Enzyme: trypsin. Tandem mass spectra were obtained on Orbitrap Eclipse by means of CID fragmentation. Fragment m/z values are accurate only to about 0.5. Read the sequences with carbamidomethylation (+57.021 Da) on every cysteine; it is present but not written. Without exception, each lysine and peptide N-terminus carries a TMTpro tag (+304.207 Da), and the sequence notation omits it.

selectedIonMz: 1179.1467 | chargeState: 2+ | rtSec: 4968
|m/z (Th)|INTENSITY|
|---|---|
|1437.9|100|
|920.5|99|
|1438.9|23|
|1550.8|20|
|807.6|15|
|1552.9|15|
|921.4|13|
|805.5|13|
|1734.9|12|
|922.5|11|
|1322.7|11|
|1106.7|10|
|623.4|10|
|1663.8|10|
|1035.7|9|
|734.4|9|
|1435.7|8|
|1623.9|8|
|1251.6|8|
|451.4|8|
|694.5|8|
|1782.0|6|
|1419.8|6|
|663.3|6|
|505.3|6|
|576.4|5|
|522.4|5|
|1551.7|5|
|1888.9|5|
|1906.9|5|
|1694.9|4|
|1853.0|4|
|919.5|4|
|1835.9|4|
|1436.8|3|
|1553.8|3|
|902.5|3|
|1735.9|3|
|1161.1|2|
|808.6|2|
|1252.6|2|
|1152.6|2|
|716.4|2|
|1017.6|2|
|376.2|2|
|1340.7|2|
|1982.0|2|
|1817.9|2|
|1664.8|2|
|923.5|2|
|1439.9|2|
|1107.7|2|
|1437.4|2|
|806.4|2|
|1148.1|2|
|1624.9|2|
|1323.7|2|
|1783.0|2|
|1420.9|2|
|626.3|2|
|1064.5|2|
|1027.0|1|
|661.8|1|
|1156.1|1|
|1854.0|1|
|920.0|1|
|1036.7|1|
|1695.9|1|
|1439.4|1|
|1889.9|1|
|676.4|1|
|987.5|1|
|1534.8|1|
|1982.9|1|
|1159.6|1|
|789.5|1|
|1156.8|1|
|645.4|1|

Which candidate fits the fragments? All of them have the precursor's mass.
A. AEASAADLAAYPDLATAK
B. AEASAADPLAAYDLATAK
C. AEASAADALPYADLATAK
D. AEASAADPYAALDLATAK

Answer: D
Matches among the b and y ions: 26 for A, 29 for B, 27 for C and 32 for D.

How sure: secure, 99%
Labelled peaks: 376.2 b(1); 451.4 y(1); 522.4 y(2); 576.4 b(3); 623.4 y(3); 645.4 b(4)-H2O; 663.3 b(4); 694.5 y(4); 716.4 b(5)-H2O; 734.4 b(5); 805.5 b(6); 806.4 b(6) M+1; 807.6 y(5); 808.6 y(5) M+1; 902.5 b(7)-H2O; 920.5 b(7); 921.4 b(7) M+1; 922.5 y(6); 923.5 y(6) M+1; 1035.7 y(7); 1036.7 y(7) M+1; 1106.7 y(8); 1107.7 y(8) M+1; 1152.6 a(9); 1251.6 b(10); 1252.6 b(10) M+1; 1322.7 b(11); 1419.8 y(11)-H2O; 1420.9 y(11)-H2O M+1; 1435.7 b(12); 1436.8 b(12) M+1; 1437.9 y(11); 1438.9 y(11) M+1; 1550.8 b(13); 1551.7 b(13) M+1; 1552.9 y(12); 1553.8 y(12) M+1; 1623.9 y(13); 1624.9 y(13) M+1; 1663.8 b(14); 1664.8 b(14) M+1; 1694.9 y(14); 1695.9 y(14) M+1; 1734.9 b(15); 1735.9 b(15) M+1; 1782.0 y(15); 1783.0 y(15) M+1; 1817.9 b(16)-H2O; 1835.9 b(16); 1853.0 y(16); 1854.0 y(16) M+1; 1888.9 b(17)-H2O; 1889.9 b(17)-H2O M+1; 1906.9 b(17)